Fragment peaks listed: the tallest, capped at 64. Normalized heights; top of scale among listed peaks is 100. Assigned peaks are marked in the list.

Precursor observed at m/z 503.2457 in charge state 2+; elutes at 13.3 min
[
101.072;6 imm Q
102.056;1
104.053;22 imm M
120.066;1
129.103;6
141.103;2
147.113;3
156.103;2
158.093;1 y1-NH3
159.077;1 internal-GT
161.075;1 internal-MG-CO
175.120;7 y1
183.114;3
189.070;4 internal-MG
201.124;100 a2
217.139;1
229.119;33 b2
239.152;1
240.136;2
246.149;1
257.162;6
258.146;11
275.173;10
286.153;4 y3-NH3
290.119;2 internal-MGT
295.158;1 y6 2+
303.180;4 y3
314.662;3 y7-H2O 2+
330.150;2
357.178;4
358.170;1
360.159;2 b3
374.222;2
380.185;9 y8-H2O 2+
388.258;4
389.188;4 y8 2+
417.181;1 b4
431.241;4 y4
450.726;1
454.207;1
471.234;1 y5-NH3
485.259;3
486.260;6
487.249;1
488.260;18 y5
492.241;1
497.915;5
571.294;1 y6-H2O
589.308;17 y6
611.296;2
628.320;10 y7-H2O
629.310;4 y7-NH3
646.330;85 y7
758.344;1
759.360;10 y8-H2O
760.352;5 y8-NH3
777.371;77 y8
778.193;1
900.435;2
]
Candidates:
1. DIMGTGQGAR	0.99
PTMs: none
Formula: C39H68N14O15S
Calculated mass: 1004.4709 Da
Matched intensity: 83%
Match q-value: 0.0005
Residues whose order the peaks leave open: D1-I2, G8-A9

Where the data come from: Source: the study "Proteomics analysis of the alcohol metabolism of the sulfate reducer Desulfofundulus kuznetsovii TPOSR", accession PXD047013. The sample originates from Desulfofundulus sp. TPOSR. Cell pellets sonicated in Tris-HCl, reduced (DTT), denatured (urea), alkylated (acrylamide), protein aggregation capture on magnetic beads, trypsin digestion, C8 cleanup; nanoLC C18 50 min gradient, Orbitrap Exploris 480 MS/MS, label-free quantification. Sample conditions: strain: TPOSR (DSM 110707); genome: GCF_011393055.1; material: cells; time: mid-exponential phase. Digestion protease: trypsin. Instrument: Orbitrap Exploris 480; fragmentation: HCD.